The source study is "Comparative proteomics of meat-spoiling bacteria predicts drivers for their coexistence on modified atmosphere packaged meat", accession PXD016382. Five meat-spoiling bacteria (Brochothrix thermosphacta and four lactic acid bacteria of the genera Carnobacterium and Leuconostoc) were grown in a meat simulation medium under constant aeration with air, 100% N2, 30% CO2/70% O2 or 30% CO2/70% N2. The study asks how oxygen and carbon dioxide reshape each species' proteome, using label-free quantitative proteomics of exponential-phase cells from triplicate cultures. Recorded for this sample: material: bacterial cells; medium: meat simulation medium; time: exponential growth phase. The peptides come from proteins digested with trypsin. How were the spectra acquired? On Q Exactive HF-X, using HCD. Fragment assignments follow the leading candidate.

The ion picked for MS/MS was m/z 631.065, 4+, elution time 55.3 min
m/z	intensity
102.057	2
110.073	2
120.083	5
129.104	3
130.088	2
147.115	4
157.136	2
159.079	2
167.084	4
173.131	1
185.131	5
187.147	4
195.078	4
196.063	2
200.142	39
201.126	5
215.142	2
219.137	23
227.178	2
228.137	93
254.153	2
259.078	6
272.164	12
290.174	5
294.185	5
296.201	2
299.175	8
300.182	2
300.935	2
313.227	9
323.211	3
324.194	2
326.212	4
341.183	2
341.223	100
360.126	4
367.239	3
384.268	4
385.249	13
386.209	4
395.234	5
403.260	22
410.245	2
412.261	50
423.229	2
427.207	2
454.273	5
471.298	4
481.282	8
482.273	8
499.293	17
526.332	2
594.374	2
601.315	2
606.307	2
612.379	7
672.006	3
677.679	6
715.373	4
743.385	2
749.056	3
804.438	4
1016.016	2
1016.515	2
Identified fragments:
102.057 → a1
110.073 → imm(H)
120.083 → imm(F)
129.104 → y1-H2O
130.088 → y1-NH3
147.115 → y1
259.078 → b2-H2O
294.185 → y2
360.126 → b3-H2O
423.229 → y3
601.315 → y15+++
677.679 → y17+++
715.373 → y18+++
749.056 → y19+++
804.438 → y13++
1016.016 → y17++
1016.515 → y17++ isotope
Rank 1: EM(+15.99)TLNDGHTFVRPDQILDEFK
Confidence: probable
Alternatives: none in contention
Theoretical neutral mass: 2520.1955 Da | Matched intensity: 10% | Bond coverage: 8 of 20 | Protein: Threonine--tRNA ligase (thrS, A0AAW9KAG6) | Location: 380-400 | Measured neutral mass: 2520.231 Da | Order not shown by the fragments: E1-M2, N5-D6, G7-H8, T9-D18